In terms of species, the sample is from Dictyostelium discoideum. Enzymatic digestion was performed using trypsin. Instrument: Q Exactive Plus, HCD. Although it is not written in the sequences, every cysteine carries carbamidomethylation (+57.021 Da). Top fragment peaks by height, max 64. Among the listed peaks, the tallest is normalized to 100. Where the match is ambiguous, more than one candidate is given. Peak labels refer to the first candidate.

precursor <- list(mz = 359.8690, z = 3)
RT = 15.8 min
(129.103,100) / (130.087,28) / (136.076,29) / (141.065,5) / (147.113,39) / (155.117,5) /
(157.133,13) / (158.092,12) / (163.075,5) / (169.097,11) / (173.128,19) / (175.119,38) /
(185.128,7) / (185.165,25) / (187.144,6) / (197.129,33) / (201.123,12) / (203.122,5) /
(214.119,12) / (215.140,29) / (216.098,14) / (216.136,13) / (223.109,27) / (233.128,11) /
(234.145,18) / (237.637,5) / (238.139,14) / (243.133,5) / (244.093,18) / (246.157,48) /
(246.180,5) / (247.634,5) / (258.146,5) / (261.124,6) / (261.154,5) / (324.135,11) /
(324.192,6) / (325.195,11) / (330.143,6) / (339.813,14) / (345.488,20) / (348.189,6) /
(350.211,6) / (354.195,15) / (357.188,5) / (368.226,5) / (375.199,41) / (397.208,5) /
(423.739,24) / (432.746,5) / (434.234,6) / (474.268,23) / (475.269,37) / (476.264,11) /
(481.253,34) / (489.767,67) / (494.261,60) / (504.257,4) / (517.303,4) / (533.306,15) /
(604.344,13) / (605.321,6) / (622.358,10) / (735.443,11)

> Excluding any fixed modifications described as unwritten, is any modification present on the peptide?
No, none to report.

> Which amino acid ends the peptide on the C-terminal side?
It is lysine (K).

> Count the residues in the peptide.
The peptide has 9 residues.

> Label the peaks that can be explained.
147.113  y1
234.145  y2
397.208  y3
494.261  y4
247.634  y4++
622.358  y5
735.443  y6
368.226  y6++
432.746  y7++
489.767  y8++
214.119  b2
129.103  y1-H2O
130.087  y1-NH3
216.136  y2-H2O
604.344  y5-H2O
423.739  y7-H2O++
481.253  y8-NH3++
354.195  precursor-NH3+++
136.076  imm(Y)

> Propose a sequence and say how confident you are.
VNEIKPYSK
Confidence: 99%
Other candidates: none found

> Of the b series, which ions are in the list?
b2.

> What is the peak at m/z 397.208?
You are looking at y3 at m/z 397.208, which corresponds to the last 3 residues (YSK), charge 1+.

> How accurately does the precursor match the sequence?
Expected m/z 359.8695; deviation -1.3 ppm.